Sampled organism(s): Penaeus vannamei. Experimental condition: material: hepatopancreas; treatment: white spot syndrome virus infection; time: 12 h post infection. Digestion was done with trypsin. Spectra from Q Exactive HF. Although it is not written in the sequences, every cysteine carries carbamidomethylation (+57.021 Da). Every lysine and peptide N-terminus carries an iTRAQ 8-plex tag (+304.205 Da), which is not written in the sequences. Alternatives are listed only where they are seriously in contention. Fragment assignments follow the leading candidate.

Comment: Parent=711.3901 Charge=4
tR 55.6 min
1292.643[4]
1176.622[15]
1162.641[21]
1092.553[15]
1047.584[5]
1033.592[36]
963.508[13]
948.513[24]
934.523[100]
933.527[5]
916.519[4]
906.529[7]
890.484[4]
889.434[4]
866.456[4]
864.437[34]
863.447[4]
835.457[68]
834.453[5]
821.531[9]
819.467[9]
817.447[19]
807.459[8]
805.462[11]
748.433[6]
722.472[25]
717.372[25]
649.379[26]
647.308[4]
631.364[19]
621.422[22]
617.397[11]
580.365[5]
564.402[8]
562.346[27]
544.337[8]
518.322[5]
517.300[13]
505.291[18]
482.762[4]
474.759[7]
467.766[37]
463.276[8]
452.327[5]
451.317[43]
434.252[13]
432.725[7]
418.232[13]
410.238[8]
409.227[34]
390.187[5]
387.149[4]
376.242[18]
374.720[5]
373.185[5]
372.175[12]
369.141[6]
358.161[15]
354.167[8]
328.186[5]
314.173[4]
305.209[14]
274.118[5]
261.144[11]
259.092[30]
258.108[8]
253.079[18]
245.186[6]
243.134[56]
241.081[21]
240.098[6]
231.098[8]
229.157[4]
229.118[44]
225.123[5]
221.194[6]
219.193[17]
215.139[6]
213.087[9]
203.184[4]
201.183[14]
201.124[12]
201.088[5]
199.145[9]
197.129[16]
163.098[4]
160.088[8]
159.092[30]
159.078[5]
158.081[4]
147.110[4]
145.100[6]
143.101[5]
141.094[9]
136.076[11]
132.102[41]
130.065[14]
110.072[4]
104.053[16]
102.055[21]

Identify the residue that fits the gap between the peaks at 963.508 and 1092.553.
That is a gap of 129.045, so it matches glutamate (E) (residue mass 129.043).

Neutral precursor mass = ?
Subtract 1.00728 from the m/z and multiply the result by 4: 2841.531 Da.

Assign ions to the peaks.
451.317,y1
564.402,y2
621.422,y3
722.472,y4
821.531,y5
434.252,b1
505.291,b2
717.372,b4
864.437,b5
963.508,b6
1092.553,b7
580.365,y8-NH3^2
102.055,immonium E
104.053,immonium M

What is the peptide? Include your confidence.
EAPDFVEMSVEQEILVTGIK - 0.99